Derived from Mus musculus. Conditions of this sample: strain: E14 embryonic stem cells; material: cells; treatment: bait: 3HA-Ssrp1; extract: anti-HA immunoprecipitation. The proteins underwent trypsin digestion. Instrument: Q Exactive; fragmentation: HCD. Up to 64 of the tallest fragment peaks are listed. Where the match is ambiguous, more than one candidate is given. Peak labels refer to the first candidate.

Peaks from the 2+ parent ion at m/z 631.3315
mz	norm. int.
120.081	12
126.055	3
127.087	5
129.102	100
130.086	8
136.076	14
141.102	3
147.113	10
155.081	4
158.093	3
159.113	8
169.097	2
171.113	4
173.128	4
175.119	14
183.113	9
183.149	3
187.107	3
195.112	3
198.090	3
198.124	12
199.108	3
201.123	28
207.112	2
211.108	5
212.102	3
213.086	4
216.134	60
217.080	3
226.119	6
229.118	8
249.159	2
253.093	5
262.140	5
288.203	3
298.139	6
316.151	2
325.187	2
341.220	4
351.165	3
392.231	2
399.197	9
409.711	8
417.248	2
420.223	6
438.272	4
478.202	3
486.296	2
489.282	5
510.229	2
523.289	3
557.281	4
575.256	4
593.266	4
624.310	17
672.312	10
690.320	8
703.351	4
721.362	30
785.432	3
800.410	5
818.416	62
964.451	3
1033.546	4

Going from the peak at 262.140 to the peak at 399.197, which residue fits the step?
The separation is 137.057, consistent with histidine (H) at residue mass 137.059.

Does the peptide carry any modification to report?
Modifications to report: none.

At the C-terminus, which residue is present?
Lysine, K.

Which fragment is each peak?
y1-H2O = 129.10, y1-NH3 = 130.09, y1 = 147.11, a2 = 201.12, b2-H2O = 211.11, b2 = 229.12, y2 = 262.14, b3-H2O = 298.14, b3 = 316.15, y3 = 399.20, y7++ = 409.71, int(PPPQ) = 420.22, int(PQHD) = 478.20, y4-NH3 = 510.23, b5-H2O = 523.29, int(PPPQH) = 557.28, int(PPQHD) = 575.26, y5 = 624.31, int(PPPQHD) = 672.31, y6-H2O = 703.35, y6 = 721.36, y7-H2O = 800.41, y7 = 818.42, y9 = 1033.55

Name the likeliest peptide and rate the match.
EVSKPPPQHDK [secure]